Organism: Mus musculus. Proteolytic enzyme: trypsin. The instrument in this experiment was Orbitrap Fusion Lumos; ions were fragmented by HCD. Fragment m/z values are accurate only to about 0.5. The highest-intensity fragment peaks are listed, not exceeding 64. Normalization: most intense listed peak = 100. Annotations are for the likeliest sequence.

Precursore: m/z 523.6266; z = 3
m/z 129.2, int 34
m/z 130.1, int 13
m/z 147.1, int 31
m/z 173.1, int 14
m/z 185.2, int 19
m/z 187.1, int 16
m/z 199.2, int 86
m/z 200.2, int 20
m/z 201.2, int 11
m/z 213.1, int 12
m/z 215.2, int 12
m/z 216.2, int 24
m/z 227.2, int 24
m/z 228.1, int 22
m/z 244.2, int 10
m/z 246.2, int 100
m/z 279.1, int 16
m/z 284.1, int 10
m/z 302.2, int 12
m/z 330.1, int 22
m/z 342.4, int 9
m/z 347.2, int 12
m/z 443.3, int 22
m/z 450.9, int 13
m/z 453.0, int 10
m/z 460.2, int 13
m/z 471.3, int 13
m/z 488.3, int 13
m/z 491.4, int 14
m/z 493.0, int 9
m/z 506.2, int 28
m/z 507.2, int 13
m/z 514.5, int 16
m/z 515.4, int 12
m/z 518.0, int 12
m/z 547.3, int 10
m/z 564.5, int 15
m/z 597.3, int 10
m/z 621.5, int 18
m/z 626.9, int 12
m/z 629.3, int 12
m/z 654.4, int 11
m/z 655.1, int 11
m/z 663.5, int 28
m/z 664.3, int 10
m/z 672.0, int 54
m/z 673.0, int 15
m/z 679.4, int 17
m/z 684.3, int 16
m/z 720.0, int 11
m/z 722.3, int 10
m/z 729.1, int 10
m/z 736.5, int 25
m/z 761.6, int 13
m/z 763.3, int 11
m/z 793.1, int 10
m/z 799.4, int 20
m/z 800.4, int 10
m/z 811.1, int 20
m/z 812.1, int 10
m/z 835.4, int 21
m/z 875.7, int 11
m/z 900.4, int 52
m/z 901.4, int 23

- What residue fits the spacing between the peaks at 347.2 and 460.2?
  gap=113.0; residue=leucine or isoleucine (L/I); residue mass=113.1

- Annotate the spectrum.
  199.2: a2 | 672.0: y12 2+ | 900.4: y8 | 129.2: y1-H2O | 147.1: y1 | 227.2: b2 | 901.4: y8 iso1 | 443.3: b8 2+ or y4-NH3 | 799.4: y7 | 621.5: y11 2+ | 684.3: y6 | 564.5: y10 2+ | 450.9: y8 2+ | 460.2: y4 | 347.2: y3 | 597.3: y5 | 800.4: y7 iso1

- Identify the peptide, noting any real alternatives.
  IITNNLTDSHLSIK
Probability: 99%
Close rivals: -

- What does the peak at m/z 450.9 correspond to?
  Ion y8 2+ is the peak at m/z 450.9: the last 8 residues (TDSHLSIK), charge 2+.

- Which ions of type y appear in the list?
  y1, y3, y4, y5, y6, y7, y8, y10, y11 and y12.

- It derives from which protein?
  Testis-expressed protein 15 (Tex15, F8VPN2), residues 1544 to 1557.